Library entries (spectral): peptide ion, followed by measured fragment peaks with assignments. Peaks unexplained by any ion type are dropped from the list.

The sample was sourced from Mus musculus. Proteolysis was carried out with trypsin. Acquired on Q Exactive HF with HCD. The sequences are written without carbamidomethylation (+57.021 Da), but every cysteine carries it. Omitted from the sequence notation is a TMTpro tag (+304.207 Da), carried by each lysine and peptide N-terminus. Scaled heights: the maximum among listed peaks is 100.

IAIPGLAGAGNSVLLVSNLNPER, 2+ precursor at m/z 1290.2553
155.082	4	int PG
158.092	2	y1-NH3
175.119	8	y1
227.103	3	int PE
305.215	21	tag ion
384.188	3	y3-NH3
390.304	28	a1
401.215	4	y3
418.299	71	b1
461.341	5	a2
489.336	100	b2
498.231	3	y4-NH3
515.258	2	y4
574.425	13	a3
602.420	29	b3
829.416	6	y7
928.487	3	y8
1041.568	3	y9
1154.652	4	y10
1511.817	2	y14
1639.876	3	y16
1710.912	3	y17
1961.052	3	y20-NH3
1978.073	18	y20
Reliability: probable

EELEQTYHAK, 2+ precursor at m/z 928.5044
305.214	44	tag ion
406.262	15	a1
434.257	48	b1
451.320	100	y1
522.357	91	y2
535.305	16	a2
563.300	77	b2
648.390	13	a3
659.416	78	y3
676.384	42	b3
777.432	9	a4
805.427	47	b4
822.485	24	y4
923.527	17	y5
933.486	35	b5
1006.537	7	a6
1016.523	33	b6-H2O
1034.529	23	b6
1169.599	7	a7
1179.591	23	b7-H2O
1197.598	21	b7
1293.717	8	y8
1306.660	11	a8
1334.657	21	b8
1405.689	8	b9
Reliability: confident

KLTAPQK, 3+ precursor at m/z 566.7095
305.215	41	tag ion
369.262	21	b1^2
425.804	16	b2^2
451.320	66	y1
476.328	38	b3^2
511.847	14	b4^2
562.352	9	y2-NH3
579.378	13	y2
676.432	100	y3
737.517	19	b1
747.469	22	y4
848.517	11	y5
951.648	10	b3
961.601	8	y6
1022.684	8	b4
Reliability: confident